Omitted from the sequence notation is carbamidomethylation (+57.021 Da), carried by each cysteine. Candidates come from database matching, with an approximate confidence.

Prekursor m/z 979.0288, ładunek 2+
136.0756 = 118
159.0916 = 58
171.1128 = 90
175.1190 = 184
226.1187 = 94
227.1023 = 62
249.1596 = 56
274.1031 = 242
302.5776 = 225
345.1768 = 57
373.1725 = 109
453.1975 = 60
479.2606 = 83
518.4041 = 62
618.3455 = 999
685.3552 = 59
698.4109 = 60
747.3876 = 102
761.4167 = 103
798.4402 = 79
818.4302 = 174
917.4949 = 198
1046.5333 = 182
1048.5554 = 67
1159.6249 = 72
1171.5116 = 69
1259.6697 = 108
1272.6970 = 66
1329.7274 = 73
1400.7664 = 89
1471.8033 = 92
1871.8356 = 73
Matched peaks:
618.3455: y6
747.3876: y7
818.4302: y8
917.4949: y9
1046.5333: y10
1159.6249: y11
1272.6970: y12
1329.7274: y13
1400.7664: y14
1471.8033: y15
274.1031: b3
373.1725: b4
685.3552: b8
798.4402: b9
345.1768: a4
171.1128: int(GL)
227.1023: int(EP)
Interpretation: SADVLAAGLLEVAEPSLSSK
How sure: 99%
Not ruled out: none
Molecular formula: C85H145N21O31; Precursor mass error: +0.8 ppm; Intensity explained: 66%; Observed mass: 1956.043 Da; Order taken from the database: S1-D3, P15-K20

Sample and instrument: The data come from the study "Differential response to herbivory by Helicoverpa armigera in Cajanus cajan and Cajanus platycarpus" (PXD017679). The biological source of the sample is Cajanus cajan. Conditions of this sample: material: leaf. Proteolysis: trypsin. What were the spectra measured on? Q Exactive HF.